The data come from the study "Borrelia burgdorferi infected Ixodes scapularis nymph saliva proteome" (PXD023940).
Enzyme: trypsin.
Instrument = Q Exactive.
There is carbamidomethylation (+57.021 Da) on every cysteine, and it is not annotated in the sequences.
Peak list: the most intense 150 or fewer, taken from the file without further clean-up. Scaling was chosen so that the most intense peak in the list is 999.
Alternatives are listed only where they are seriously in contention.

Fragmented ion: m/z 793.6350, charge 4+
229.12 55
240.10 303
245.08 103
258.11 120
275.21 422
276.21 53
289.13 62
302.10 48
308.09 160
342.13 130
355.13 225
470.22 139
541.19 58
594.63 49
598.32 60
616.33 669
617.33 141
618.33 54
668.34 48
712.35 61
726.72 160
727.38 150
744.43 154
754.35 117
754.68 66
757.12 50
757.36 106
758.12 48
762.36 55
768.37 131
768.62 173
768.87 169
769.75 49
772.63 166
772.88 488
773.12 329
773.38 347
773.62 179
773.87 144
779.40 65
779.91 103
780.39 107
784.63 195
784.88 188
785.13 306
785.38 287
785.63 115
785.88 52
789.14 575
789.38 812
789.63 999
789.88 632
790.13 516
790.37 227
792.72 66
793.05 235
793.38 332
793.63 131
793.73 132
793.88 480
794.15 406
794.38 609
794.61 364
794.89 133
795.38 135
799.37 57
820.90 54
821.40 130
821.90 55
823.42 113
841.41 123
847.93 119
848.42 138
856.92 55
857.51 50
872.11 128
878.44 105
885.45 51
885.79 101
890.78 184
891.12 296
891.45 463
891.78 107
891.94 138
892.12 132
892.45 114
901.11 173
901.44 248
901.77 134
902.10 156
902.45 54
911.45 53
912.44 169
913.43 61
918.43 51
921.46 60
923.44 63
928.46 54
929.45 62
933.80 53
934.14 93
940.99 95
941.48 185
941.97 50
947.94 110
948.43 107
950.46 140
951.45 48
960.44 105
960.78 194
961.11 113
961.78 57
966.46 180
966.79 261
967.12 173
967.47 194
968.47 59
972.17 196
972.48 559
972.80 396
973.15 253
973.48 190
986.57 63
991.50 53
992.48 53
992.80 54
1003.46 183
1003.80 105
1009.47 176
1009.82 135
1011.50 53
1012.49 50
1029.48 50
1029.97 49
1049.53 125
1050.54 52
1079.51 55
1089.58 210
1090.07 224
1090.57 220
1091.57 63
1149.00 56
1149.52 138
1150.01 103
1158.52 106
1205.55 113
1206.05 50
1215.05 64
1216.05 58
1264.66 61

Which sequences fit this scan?
EQDEGFCKPSIVSHFFNYEIKPEDKK
Probability correct: 0.99
Other possibilities: none found

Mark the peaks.
precursor-NH3++++ 13C at 789.63; precursor-NH3++++ at 789.38; y5+ at 616.33; precursor-NH3++++ 13C2 at 789.88; precursor-H2O++++ at 789.14; precursor-NH3++++ 13C3 at 790.13; y22+++ 13C2 at 891.45; y2+ at 275.21; b2-H2O+ at 240.10; y22+++ 13C at 891.12; b24+++ 13C at 966.79; b3-H2O+ at 355.13; y18++ 13C at 1090.07; y18++ 13C2 at 1090.57; y18++ at 1089.58; b24+++ 13C3 at 967.47; y22+++ at 890.78; b17-NH3++ at 1003.46; b24+++ at 966.46; b24+++ 13C2 at 967.12; y18+++ at 726.72; y6+ at 744.43; y5+ 13C at 617.33; internal KPED at 470.22; b19-NH3++ at 1149.52; internal PED at 342.13; b2+ at 258.11; y13++ at 847.93; b20-H2O++ at 1205.55; y22+++ 13C3 at 891.78; b19-NH3++ 13C at 1150.01; y12++ 13C at 779.91; y15++ at 940.99; y23+++ 13C at 934.14; y12++ at 779.40; y8+ at 986.57; y5-H2O+ at 598.32; b5-H2O+ at 541.19; b14-NH3++ at 799.37; b19-H2O++ at 1149.00; y5+ 13C2 at 618.33; y2+ 13C at 276.21; y23+++ at 933.80; y7+ at 857.51; b20-H2O++ 13C at 1206.05; y14+++ at 594.63; internal DEG at 302.10

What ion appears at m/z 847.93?
m/z 847.93 is due to y13++, that is, the last 13 residues (HFFNYEIKPEDKK), charge 2+.